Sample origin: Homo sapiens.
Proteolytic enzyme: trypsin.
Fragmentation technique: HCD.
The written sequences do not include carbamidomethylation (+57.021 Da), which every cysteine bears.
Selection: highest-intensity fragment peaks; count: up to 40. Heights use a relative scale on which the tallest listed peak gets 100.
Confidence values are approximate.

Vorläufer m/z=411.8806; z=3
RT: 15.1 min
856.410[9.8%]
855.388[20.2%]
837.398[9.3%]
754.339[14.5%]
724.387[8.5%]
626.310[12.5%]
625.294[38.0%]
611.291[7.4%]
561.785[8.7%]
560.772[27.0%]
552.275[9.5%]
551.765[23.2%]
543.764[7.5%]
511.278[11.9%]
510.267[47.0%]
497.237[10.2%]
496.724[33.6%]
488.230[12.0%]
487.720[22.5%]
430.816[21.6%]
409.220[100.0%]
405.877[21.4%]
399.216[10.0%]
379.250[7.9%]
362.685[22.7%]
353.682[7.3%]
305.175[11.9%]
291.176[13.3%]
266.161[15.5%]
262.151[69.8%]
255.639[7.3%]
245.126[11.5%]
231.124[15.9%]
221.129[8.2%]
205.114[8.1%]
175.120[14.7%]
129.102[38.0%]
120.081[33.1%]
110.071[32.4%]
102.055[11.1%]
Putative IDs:
#1 LKHTEN(deam)TFSR (99%)
Molecular formula: C53H84N16O18
Monoisotopic mass: 1232.6150 Da
Mass error: +4.1 ppm
Explained intensity: 74%
Species: Homo sapiens
Explained peaks: 409.220 is y3, 262.151 is y2, 510.267 is y4, 625.294 is y5, 496.724 is y8 2+, 120.081 is immonium F, 110.071 is immonium H, 560.772 is y9 2+, 551.765 is y9-H2O 2+, 362.685 is b6 2+, 487.720 is y8-H2O 2+, 405.877 is p-H2O 3+, 855.388 is y7, 266.161 is internal KH, 175.120 is y1, 754.339 is y6, 305.175 is b5 2+, 245.126 is y2-NH3, 102.055 is immonium E, 205.114 is y3 2+, 379.250 is b3, 353.682 is b6-H2O 2+, 255.639 is y4 2+